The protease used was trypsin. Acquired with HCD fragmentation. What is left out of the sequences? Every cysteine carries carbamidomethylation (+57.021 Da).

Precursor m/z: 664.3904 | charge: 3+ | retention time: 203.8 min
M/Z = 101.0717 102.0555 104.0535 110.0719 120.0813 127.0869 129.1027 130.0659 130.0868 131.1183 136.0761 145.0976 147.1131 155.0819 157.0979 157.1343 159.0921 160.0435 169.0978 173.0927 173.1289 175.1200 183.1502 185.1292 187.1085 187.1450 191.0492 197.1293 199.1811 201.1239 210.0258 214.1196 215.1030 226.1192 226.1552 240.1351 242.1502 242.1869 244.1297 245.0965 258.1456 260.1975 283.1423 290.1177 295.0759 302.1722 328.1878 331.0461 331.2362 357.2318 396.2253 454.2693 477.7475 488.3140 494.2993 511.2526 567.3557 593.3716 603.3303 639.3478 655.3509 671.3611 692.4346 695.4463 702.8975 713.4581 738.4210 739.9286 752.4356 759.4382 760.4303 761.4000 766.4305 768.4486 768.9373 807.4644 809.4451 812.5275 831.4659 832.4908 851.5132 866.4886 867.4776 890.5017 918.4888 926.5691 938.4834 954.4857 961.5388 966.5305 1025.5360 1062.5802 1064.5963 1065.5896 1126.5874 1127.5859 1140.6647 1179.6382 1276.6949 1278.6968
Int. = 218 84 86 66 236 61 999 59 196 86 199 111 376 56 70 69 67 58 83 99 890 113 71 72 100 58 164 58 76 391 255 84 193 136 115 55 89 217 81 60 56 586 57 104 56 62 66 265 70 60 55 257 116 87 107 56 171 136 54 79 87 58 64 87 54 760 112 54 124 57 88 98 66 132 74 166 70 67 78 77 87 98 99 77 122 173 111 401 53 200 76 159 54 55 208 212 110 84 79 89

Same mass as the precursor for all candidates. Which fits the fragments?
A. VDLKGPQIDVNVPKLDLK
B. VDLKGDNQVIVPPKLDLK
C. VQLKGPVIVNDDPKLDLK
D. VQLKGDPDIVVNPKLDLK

VDLKGPQIDVNVPKLDLK (A). The b and y ion matches total 20 for A, 13 for B, 8 for C and 12 for D.

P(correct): 99%
Marked peaks: 101.07 [Imm-Q]; 129.10 [y(1)-H2O+]; 130.09 [y(1)-NH3+]; 147.11 [y(1)+]; 187.11 [a(2)+]; 215.10 [b(2)+]; 242.19 [y(2)-H2O+]; 260.20 [y(2)+]; 283.14 [int. GPQ]; 328.19 [b(3)+]; 357.23 [y(6)++]; 396.23 [int. GPQI]; 454.27 [int. PKLD]; 488.31 [y(4)+]; 567.36 [int. PKLDL]; 695.45 [y(6)-H2O+]; 713.46 [y(6)+]; 738.42 [b(7)+]; 739.93 [y(13)++]; 752.44 [b(14)++]; 759.44 [y(14)-H2O++]; 768.45 [y(14)++]; 812.53 [y(7)+]; 832.49 [y(15)++]; 866.49 [b(16)++]; 926.57 [y(8)+]; 966.53 [b(9)+]; 1065.59 [b(10)+]; 1140.66 [y(10)+]; 1179.64 [b(11)+]; 1278.70 [b(12)+]